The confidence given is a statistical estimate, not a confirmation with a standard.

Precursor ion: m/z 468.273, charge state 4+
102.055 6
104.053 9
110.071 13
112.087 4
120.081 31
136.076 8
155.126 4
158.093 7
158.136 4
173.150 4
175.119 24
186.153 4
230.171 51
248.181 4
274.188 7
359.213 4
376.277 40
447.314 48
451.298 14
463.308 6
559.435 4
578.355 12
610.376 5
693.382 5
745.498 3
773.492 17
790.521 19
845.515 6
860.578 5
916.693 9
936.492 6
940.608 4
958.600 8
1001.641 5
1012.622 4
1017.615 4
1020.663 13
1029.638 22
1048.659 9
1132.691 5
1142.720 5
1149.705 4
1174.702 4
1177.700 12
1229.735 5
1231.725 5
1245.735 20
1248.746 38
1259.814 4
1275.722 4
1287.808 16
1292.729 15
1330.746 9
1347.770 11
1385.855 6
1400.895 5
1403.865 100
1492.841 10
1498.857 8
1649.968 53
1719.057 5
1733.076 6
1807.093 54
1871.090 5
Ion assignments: y1 (376.277) | y2 (447.314) | y3 (578.355) | y4 (693.382) | b4^2 (451.298) | b5 (1048.659) | b6 (1177.700) | b7 (1292.729) | a1 (102.055) | a5 (1020.663) | a6 (1149.705) | imm(M) (104.053) | imm(F) (120.081) | cleaved tag (230.171)
Assignment: EK(tmt)GK(tmt)FEDMAK(tmt), 0.99
Mods: a TMT 6/10/11-plex tag on K2, a TMT 6/10/11-plex tag on K4 and a TMT 6/10/11-plex tag on K10; Chemical formula: C75[13C]12H143N16[15N]3O23S; Matched intensity: 31%; Bonds covered: 6 of 9; Precursor neutral mass: 1869.063 Da

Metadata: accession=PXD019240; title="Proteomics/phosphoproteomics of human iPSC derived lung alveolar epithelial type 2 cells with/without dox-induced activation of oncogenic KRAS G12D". Derived from Homo sapiens. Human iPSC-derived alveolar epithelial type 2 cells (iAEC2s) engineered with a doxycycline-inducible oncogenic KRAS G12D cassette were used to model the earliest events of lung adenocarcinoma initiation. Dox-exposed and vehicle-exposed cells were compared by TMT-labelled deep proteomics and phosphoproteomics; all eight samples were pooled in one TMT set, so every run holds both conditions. Recorded for this sample: strain: iPSC line with NKX2-1 GFP and SFTPC tdTomato reporters; material: iPSC-derived alveolar epithelial type 2 cells; genotype: doxycycline-inducible KRAS G12D in AAVS1; extract: whole proteome; tmt mix: doxycycline vs vehicle. Digested with trypsin. Note that the instrument was Q Exactive HF-X. Fragment peaks have been charge-reduced to 1+ wherever their charge could be determined.